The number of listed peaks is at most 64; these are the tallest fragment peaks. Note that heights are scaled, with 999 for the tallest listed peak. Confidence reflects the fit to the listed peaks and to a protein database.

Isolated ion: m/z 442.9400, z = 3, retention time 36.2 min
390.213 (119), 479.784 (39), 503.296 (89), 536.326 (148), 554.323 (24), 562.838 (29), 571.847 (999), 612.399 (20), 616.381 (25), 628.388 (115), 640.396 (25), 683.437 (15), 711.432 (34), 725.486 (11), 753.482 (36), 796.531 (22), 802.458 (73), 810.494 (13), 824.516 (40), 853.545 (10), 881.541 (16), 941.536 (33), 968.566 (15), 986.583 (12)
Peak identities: 390.213 = y4 | 503.296 = y5 +L | 616.381 = y6 +L | 802.458 = y7 +W | 479.784 = y8++ +R | 536.326 = y9++ +I | 571.847 = y10++ +A | 628.388 = y11++ +L | 711.432 = b6 | 824.516 = b7 +L | 941.536 = y8-NH3 | 562.838 = y10-H2O++ | 683.437 = a6
Suggested sequence: ALAIRWLLGASR
ID confidence: secure, 99%
Matched intensity: 90%; Bonds covered: 8 of 11; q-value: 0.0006

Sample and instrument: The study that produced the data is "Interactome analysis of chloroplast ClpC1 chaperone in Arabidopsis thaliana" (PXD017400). The sample was taken from Arabidopsis thaliana. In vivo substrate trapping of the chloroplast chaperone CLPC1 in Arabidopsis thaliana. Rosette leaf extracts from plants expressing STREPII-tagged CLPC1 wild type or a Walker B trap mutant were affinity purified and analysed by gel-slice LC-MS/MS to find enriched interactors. Sample conditions: material: rosette leaf, StrepTactin affinity eluate. Peptides were produced with trypsin as the protease. MS used: Q Exactive.